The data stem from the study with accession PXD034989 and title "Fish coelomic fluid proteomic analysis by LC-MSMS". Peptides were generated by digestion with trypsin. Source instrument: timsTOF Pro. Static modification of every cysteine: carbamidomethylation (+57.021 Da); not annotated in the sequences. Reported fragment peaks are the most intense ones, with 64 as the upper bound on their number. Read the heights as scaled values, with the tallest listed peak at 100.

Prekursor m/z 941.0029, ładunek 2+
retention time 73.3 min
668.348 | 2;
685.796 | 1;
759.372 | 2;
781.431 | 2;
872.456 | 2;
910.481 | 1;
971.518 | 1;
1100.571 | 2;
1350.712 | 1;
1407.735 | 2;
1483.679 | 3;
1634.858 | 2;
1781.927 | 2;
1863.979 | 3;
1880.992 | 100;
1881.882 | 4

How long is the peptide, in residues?
It has 17 residues.

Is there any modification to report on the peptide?
Negative.

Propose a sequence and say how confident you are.
VFGGLGHLEVLNLENNR [secure]

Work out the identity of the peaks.
668.348 b7; 759.372 y6; 781.431 b8; 872.456 y7; 910.481 b9; 971.518 y8; 1100.571 y9; 1350.712 y11; 1407.735 y12; 1634.858 y15; 1781.927 y16; 1880.992 parent

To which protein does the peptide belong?
Insulin-like growth factor-binding protein complex acid labile subunit (A0A8C1MQN9, Cyprinus carpio), residues 344 to 360 (shared; other genes: 1).

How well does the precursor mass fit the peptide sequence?
Error in ppm: +0.4 (calculated m/z 941.0025).

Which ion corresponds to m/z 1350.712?
The peak at m/z 1350.712 is the ion y11, which here means the last 11 residues (HLEVLNLENNR), charge 1+.